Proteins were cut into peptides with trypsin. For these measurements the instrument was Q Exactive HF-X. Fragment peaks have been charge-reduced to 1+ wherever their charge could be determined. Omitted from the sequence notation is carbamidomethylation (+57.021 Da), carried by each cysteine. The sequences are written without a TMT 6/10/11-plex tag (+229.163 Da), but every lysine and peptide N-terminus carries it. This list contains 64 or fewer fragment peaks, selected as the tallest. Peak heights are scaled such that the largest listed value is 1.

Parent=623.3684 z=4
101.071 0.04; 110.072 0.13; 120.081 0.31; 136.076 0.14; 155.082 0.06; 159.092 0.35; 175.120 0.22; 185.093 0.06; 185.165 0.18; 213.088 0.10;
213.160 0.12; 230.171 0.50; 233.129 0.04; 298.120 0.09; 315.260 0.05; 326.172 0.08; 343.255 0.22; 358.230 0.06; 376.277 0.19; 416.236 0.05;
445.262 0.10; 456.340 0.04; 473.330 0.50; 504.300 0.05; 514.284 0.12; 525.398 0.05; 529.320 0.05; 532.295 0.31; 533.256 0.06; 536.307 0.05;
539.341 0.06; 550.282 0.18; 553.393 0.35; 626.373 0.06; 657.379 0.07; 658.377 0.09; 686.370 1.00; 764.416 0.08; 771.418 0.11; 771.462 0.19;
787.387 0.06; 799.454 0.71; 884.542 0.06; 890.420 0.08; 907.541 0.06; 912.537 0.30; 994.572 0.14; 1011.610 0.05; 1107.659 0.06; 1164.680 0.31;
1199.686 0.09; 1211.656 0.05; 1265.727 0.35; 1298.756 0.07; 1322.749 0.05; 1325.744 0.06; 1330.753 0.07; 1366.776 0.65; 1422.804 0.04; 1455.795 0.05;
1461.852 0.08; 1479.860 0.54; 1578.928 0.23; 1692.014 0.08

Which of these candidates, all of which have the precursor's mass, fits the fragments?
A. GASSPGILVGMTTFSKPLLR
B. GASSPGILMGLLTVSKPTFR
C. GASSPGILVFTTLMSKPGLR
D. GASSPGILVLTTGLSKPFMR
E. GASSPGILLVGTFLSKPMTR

The answer is D.

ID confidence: very strong, 99%
What each peak is: immonium F at 120.081 | PG internal at 155.082 | y1 at 175.120 | SP internal at 185.093 | LV-CO internal at 185.165 | LV internal at 213.160 | intact tag at 230.171 | b2 at 358.230 | b3 at 445.262 | a4 at 504.300 | b4-H2O at 514.284 | b4 at 532.295 | y4-NH3 at 533.256 | y4 at 550.282 | a6 at 658.377 | b6 at 686.370 | a7 at 771.462 | b7 at 799.454 | a8 at 884.542 | y5 at 907.541 | b8 at 912.537 | y6 at 994.572 | b9 at 1011.610 | y7 at 1107.659 | y8 at 1164.680 | y9 at 1265.727 | y10 at 1366.776 | y11-H2O at 1461.852 | y11 at 1479.860 | y12 at 1578.928 | y13 at 1692.014